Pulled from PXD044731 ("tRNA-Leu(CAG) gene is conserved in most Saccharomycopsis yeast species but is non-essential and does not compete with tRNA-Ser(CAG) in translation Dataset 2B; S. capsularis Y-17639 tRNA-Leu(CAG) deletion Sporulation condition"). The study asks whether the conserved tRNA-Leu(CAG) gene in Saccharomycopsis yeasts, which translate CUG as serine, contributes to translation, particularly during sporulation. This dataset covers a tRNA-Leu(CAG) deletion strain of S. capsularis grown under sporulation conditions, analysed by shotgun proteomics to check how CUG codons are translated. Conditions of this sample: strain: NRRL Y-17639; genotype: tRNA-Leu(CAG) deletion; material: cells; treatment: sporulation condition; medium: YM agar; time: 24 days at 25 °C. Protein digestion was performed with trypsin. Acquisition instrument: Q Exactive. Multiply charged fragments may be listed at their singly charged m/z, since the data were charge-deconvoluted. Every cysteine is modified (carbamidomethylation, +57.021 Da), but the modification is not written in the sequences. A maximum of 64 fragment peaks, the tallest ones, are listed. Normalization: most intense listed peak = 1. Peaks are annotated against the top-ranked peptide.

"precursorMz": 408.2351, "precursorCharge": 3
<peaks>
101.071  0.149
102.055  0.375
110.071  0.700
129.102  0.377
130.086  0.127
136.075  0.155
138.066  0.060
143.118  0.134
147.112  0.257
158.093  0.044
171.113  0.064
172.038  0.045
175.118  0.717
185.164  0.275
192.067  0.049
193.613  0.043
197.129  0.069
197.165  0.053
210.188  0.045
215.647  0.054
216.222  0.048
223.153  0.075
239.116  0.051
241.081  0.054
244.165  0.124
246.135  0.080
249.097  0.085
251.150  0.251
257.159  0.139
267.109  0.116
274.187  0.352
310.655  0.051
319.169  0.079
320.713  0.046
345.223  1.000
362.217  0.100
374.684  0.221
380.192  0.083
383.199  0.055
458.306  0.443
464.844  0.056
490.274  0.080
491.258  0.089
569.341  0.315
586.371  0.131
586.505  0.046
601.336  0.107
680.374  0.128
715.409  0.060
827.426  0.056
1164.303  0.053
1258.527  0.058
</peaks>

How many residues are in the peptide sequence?
Its length is 10 residues.

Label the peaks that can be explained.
{"175.12": "y1", "274.19": "y2", "345.22": "y3", "458.31": "y4", "586.37": "y5", "715.41": "y6", "491.26": "y8^2", "319.17": "b5^2", "383.20": "b6^2", "158.09": "y1-NH3", "257.16": "y2-NH3", "569.34": "y5-NH3", "827.43": "y7-NH3", "362.22": "b3-NH3", "490.27": "b4-H2O", "246.14": "b4-NH3^2", "310.66": "b5-NH3^2", "374.68": "b6-NH3^2", "143.12": "internal-AV-CO", "171.11": "internal-AV", "223.15": "internal-IH-CO", "239.12": "internal-HE-CO", "249.10": "internal-HE-H2O", "251.15": "internal-IH", "267.11": "internal-HE", "380.19": "internal-IHE", "101.07": "Q immonium", "102.06": "E immonium", "110.07": "H immonium"}

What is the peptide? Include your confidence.
KIHEEQLAVR (99%)

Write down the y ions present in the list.
y1, y2, y3, y4, y5, y6 and y8.

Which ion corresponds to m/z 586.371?
m/z 586.371 = y5; the last 5 residues (QLAVR), charge 1+.

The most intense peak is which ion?
Identity of m/z 345.223: y3 - the last 3 residues (AVR), charge 1+.

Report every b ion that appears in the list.
b5 and b6.